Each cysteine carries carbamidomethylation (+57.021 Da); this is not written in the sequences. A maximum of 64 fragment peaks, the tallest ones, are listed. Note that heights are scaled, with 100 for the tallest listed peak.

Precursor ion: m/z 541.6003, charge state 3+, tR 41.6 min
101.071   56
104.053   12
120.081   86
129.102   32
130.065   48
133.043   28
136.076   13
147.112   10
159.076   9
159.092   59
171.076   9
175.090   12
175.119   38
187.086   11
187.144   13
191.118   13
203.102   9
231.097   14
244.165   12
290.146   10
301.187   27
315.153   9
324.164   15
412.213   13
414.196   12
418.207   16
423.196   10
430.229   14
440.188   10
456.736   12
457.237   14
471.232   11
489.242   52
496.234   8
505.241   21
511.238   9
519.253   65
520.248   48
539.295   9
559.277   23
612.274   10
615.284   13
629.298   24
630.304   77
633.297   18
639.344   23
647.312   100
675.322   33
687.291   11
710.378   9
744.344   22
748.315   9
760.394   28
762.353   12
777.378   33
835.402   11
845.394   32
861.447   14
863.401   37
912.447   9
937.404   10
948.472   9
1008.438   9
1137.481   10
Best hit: RSTGSWSTLQTQDR
Estimated confidence: 99%
Alternatives: -
Elemental formula: C66H107N23O25
Calculated mass: 1621.7808 Da
Explained intensity: 46%
Measured neutral mass: 1621.779 Da
Order not fixed by the main ion series: R1-S5
Marked peaks: 101.071 (Q immonium) | 159.076 (internal TG) | 159.092 (W immonium) | 175.119 (y1) | 290.146 (y2) | 315.153 (y5-18^2+) | 418.207 (y3) | 423.196 (b8-18^2+) | 430.229 (internal STLQ) | 471.232 (b5-18) | 489.242 (b5) | 519.253 (y4) | 629.298 (y5-18) | 647.312 (y5) | 675.322 (b6) | 744.344 (b7-18) | 760.394 (y6) | 762.353 (b7) | 835.402 (a8) | 845.394 (b8-18) | 861.447 (y7) | 863.401 (b8) | 948.472 (y8)

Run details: Sample from Macaca mulatta. CSF (50 µL) digested with LysC and trypsin by FASP, desalted on C18 STAGE tips. 1 µg peptides on EASY-nLC 1000, 50 cm C18 column, 270 min gradient, Q Exactive, top 10 fragmentation, label-free quantification. Sample conditions: material: cerebrospinal fluid. The peptides come from proteins digested with trypsin. Which instrument and fragmentation? Q Exactive and HCD.